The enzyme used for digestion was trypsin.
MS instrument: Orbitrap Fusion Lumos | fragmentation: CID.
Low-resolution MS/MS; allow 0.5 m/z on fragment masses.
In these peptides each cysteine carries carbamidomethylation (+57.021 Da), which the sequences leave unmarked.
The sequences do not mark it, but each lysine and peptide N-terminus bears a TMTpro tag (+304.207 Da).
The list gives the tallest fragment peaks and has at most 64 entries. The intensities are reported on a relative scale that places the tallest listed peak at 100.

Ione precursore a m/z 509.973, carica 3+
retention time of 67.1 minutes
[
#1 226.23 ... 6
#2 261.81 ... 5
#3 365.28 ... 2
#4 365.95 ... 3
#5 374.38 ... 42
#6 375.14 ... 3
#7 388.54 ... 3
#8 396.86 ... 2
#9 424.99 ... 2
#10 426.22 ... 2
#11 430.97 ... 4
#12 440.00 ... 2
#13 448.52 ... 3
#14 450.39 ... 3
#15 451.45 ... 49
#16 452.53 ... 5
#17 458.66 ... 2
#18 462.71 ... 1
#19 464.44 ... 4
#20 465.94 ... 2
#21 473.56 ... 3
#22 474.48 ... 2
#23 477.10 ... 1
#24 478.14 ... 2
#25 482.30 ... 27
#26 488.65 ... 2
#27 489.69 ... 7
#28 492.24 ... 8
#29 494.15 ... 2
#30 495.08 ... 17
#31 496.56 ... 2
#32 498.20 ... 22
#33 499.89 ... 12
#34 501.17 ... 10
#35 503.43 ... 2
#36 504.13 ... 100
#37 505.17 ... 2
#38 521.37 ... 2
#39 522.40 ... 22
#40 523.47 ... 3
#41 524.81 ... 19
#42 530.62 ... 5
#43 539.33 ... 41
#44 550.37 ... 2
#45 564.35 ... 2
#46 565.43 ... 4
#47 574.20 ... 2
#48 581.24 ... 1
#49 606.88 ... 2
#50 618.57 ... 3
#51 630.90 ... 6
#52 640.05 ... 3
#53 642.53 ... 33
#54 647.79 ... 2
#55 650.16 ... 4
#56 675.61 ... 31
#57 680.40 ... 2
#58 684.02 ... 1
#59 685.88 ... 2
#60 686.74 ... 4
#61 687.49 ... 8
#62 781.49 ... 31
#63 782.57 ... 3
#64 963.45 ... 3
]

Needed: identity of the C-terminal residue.
K = lysine.

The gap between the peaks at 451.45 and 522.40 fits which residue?
The spacing comes out at 70.95. That corresponds to alanine (A), residue mass 71.04.

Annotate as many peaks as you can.
y1 +K 451.45; y1^2 226.23; y2 +A 522.40; y4^2 +PQ 374.38; y5^2 +T 424.99; y6 +D 963.45; y6^2 482.30; b2 +LF 565.43; b4 +DT 781.49; b5^2 +P 440.00; b7^2 +QA 539.33; b6-H2O^2 495.08; y1 isotope 452.53; y2 isotope 523.47; b4 isotope 782.57

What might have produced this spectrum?
LFDTPQAK
ID confidence: 0.98

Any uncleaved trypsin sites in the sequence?
The peptide contains none.

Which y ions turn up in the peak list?
y1, y2, y4, y5 and y6.

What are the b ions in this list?
b2, b4, b5 and b7.

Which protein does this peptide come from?
TLC domain-containing protein 3A (TLCD3A, Q8TBR7), residues 247 to 254.